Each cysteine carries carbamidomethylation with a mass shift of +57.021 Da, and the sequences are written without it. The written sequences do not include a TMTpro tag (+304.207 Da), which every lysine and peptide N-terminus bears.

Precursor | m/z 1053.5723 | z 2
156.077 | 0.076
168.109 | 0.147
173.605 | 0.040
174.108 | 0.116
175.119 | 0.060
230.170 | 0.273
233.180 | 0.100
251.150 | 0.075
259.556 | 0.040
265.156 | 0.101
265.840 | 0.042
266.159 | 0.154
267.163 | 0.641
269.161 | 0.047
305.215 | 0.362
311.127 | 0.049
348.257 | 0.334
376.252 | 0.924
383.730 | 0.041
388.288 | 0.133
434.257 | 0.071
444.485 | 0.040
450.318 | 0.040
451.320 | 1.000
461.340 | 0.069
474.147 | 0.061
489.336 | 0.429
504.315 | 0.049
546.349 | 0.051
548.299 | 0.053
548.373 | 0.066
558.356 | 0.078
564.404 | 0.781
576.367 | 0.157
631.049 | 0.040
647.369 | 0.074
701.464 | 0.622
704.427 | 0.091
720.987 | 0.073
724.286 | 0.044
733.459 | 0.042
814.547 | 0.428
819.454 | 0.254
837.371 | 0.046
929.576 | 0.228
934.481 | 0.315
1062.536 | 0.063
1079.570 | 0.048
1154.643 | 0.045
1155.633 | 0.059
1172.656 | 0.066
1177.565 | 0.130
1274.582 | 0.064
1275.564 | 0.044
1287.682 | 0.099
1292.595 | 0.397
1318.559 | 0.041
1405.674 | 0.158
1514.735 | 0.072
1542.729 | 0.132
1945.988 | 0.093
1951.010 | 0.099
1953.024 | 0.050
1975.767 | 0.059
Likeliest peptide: ALSQDDQDDIHLK - 99%
PTMs: only the fixed ones | Formula: C78[13C]14H150N20[15N]4O31 | Calculated monoisotopic mass: 2105.1250 Da | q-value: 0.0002 | Residues whose order the peaks leave open: none
Fragment ions: int IH = 251.150 | tag ion = 305.215 | a1 = 348.257 | b1 = 376.252 | y1 = 451.320 | a2 = 461.340 | int DDQD = 474.147 | b2 = 489.336 | a3 = 548.373 | b3-H2O = 558.356 | y2 = 564.404 | b3 = 576.367 | y3 = 701.464 | b4 = 704.427 | y4 = 814.547 | b5 = 819.454 | y5 = 929.576 | b6 = 934.481 | b7 = 1062.536 | y7-H2O = 1154.643 | y7-NH3 = 1155.633 | y7 = 1172.656 | b8 = 1177.565 | b9-H2O = 1274.582 | b9-NH3 = 1275.564 | y8 = 1287.682 | b9 = 1292.595 | b10 = 1405.674 | a11 = 1514.735 | b11 = 1542.729

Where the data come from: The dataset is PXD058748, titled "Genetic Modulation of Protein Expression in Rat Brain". The sample comes from Rattus norvegicus. Experimental condition: material: whole brain. Cleavage enzyme: trypsin. Precursors were fragmented using HCD; instrument: Orbitrap Fusion.